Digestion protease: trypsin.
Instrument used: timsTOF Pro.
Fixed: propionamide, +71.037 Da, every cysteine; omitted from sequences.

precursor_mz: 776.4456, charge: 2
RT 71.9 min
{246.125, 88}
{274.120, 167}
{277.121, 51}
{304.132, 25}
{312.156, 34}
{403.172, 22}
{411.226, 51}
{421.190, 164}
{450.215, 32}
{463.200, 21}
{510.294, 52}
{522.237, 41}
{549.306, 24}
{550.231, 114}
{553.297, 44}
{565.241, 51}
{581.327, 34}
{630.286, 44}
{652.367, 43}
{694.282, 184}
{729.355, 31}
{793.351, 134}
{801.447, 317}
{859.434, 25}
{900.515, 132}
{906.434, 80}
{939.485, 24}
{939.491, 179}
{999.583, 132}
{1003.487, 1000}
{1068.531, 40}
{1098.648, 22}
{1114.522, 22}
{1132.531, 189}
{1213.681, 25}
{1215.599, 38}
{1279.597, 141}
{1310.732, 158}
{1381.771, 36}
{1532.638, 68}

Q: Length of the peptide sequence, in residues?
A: The peptide has 15 residues.

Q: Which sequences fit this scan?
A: VAAPDVVVPTLDTVR
Estimated confidence: high

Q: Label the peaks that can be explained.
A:
mz,ion
801.447,y7+
1310.732,y12+
999.583,y9+
900.515,y8+
510.294,int PDVVV
411.226,int PDVV
553.297,b6+
652.367,b7+
1381.771,y13+
312.156,int PDV
1213.681,y11+
1098.648,y10+

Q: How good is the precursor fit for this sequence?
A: The calculated m/z comes out at 776.4407, for an error of +6.3 ppm.

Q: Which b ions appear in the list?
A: b6 and b7.

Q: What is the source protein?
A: Cytoplasmic dynein 1 heavy chain 1 (DYNC1H1, Q14204), residues 2562 to 2576.